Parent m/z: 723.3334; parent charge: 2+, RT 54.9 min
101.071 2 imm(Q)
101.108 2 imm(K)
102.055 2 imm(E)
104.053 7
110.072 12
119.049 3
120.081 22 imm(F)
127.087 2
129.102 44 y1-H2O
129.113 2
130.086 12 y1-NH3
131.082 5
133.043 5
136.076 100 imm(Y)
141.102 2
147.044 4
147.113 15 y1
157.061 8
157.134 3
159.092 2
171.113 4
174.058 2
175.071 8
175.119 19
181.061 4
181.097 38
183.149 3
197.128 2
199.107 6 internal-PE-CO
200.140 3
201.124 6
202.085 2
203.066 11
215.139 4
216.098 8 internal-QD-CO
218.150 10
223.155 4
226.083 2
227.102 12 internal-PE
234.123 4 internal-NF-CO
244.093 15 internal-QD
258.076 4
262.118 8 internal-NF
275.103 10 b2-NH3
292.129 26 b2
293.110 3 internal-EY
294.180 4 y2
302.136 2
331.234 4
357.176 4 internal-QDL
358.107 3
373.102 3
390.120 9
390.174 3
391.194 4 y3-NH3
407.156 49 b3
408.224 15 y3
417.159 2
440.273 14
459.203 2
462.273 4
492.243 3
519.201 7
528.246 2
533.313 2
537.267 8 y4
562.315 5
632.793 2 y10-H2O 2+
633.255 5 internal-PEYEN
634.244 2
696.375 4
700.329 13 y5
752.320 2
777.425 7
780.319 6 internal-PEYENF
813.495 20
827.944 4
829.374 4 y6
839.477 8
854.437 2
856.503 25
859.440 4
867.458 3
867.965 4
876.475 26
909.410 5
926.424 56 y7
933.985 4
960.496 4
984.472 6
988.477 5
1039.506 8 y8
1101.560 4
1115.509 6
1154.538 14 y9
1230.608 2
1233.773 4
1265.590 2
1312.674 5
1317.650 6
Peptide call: YQDLPEYENFK (prob. 0.99)
PTMs: none
Elemental formula: C67H92N14O22
Precursor error: +0.8 ppm
Explained intensity: 54%
Cleavages seen: 9 of 10
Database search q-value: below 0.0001
Protein: Protein transport protein SEC23 (DPMN_096295, A0A9D4L8G5)
Protein's organism: Dreissena polymorpha
Measured neutral mass: 1444.652 Da
Probably mixed in: KSEIEYYAMLAK (2+), giving y2 at 218.150, y3 at 331.234, y4 at 462.273, y5 at 533.313, y6 at 696.375, y7 at 859.440, b8 at 984.472, y8 at 988.477, y9 at 1101.560, b9 at 1115.509, y10 at 1230.608

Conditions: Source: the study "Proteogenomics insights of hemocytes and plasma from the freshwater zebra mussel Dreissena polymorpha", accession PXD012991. Species sampled: Dreissena polymorpha. Cleaved with trypsin. Measured on Q Exactive.